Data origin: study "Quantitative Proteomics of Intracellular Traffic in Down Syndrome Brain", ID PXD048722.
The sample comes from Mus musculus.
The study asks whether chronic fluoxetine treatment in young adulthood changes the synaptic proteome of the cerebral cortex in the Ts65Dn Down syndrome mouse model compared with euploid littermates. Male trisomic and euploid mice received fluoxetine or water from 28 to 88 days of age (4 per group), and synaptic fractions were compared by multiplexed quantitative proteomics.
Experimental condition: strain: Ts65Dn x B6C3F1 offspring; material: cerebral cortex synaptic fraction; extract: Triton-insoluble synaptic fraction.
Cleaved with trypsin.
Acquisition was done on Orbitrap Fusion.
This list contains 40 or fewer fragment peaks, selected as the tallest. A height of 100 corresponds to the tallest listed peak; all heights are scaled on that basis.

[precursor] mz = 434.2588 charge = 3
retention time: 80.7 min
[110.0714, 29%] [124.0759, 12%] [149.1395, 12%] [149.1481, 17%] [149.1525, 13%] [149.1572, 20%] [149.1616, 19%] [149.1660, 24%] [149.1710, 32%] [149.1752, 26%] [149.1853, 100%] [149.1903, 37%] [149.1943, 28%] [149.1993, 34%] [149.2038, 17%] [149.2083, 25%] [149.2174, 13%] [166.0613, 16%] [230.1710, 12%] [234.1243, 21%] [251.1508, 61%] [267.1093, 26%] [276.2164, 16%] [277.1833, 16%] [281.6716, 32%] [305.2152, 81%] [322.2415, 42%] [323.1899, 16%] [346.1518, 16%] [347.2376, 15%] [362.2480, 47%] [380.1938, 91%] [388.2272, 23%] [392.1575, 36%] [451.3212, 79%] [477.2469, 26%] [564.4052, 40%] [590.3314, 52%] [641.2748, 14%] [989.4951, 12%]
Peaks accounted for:
451.3212	y1 +K[TMTpro]
564.4052	y2 +L
251.1508	b2 +IH
380.1938	b3 +E
477.2469	b4 +P
590.3314	b5 +I
110.0714	imm. H
305.2152	intact tag
Candidate: IHEPIM[Oxidation]LK[TMTpro] - firm
Modifications: oxidation on M6 and a TMTpro tag on K8
Molecular formula: C53[13C]7H102N12[15N]2O15S
Theoretical neutral mass: 1299.7545 Da
Bond coverage: 6 of 7
Protein: Eukaryotic translation initiation factor 3 subunit A (Eif3a, P23116)
Protein positions: 46-53
Organism: Mus musculus
Neutral mass: 1299.755 Da